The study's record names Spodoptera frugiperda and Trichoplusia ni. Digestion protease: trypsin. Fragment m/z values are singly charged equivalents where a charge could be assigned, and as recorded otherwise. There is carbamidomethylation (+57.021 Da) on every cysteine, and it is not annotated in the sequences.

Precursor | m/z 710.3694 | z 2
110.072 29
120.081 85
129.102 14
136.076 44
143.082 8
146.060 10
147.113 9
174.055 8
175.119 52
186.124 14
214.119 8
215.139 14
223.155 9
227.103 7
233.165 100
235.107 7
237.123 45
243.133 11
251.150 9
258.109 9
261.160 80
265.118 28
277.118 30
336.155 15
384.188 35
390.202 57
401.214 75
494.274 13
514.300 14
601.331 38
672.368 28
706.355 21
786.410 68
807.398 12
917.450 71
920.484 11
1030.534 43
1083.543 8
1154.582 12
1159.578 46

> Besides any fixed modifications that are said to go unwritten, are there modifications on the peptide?
No.

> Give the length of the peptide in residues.
Residues: 12.

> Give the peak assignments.
175.119 y1 +R, 401.214 y3 +PE, 514.300 y4 +I, 601.331 y5 +S, 672.368 y6 +A, 786.410 y7 +N, 917.450 y8 +M, 1030.534 y9 +L, 1159.578 y10 +E, 261.160 b2 +LF, 390.202 b3 +E, 384.188 y3-17, 233.165 a2, 215.139 internal EL-28, 227.103 internal PE, 243.133 internal EL, 277.118 internal FE, 120.081 imm F

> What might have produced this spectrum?
LFELMNASIPER (almost certain)